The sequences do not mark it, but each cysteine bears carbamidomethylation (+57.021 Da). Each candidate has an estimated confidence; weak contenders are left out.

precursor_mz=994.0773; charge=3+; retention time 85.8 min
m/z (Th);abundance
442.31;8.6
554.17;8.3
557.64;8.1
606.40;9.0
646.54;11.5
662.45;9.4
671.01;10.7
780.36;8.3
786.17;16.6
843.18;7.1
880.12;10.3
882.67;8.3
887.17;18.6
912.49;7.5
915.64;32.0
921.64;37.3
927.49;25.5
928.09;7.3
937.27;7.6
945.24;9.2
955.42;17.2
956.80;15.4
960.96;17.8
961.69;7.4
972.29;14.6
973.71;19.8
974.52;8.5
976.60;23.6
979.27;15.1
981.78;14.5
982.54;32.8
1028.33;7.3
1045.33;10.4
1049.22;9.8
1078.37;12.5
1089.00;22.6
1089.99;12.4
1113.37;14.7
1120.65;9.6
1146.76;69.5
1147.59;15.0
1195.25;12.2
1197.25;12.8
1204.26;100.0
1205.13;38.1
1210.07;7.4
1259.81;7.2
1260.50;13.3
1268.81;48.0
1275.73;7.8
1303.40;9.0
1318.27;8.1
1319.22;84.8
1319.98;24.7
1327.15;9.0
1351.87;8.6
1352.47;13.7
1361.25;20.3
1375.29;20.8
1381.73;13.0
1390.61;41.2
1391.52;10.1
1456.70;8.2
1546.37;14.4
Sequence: VTE[Methyl]TEDDSDSDSDDDEDDVHVTIGDIK 0.70; else VTETE[Methyl]DDSDSDSDDDEDDVHVTIGDIK 0.15
Localization is not certain.
From protein: Pre-mRNA 3'-end-processing factor FIP1 (Fip1l1, Q9D824)
Residues: 77-103
Neutral mass: 2979.210 Da
Interpreted peaks (first sequence): [(1204.26, "y22^2"), (1319.22, "y24^2"), (1146.76, "y21^2"), (1268.81, "y23^2"), (1390.61, "y25^2"), (927.49, "y25^3"), (1089.00, "y20^2"), (1361.25, "b25^2"), (887.17, "y16^2"), (786.17, "y14^2"), (981.78, "y9"), (1381.73, "y25-H2O^2"), (646.54, "y6"), (671.01, "y12^2"), (1045.33, "y19^2"), (1303.40, "b24^2"), (606.40, "y11^2"), (882.67, "y8"), (843.18, "y15^2")]

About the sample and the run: The sample was taken from Mus musculus. Digestion enzyme: trypsin. Instrument: LTQ Orbitrap Velos (fragmentation by CID). Fragments were measured at unit resolution, so match them within 0.5 m/z.